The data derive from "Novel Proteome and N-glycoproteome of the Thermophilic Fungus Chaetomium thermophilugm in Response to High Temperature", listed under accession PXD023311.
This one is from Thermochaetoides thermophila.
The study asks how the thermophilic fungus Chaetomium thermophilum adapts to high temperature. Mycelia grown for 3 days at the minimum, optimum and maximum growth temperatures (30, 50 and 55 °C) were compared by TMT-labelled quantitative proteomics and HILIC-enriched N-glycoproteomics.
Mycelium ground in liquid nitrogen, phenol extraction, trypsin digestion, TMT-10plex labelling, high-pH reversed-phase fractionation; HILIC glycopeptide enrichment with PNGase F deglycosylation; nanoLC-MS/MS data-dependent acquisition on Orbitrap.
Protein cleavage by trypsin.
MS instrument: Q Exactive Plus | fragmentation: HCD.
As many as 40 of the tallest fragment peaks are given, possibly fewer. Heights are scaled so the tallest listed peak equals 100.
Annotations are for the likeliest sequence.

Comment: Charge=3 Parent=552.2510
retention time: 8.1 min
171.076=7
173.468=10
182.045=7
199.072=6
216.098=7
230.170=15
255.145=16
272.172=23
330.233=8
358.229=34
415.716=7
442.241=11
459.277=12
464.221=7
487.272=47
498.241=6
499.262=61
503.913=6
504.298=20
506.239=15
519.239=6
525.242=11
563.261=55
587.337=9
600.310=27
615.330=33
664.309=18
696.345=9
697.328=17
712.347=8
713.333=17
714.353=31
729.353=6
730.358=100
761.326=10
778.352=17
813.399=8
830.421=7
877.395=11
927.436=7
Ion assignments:
mz,ion
216.098,NT internal
230.170,tag ion
255.145,y2-NH3
272.172,y2
330.233,a1
358.229,b1
442.241,y4-CH4SO
459.277,a2
487.272,b2
499.262,y5-CH4SO
506.239,y4
563.261,y5
587.337,a3
600.310,y6-CH4SO
615.330,b3
664.309,y6
712.347,b4-H2O
713.333,b4-NH3
714.353,y7-CH4SO
730.358,b4
761.326,y7-NH3
778.352,y7
813.399,b5-CH4SO
877.395,b5
927.436,b6-CH4SO
Best candidate: [+229.1629]-QEQDM[+15.9949]NTGSM[+15.9949]PR, probability 0.99
Mods: a TMT 6/10/11-plex tag on the N-terminus, oxidation on M5 and oxidation on M10
Precursor mass error: +1.3 ppm
Matched intensity: 82%
Protein: LisH domain-containing protein (CTHT_0047260, G0S9V0)
Taxon: Chaetomium thermophilum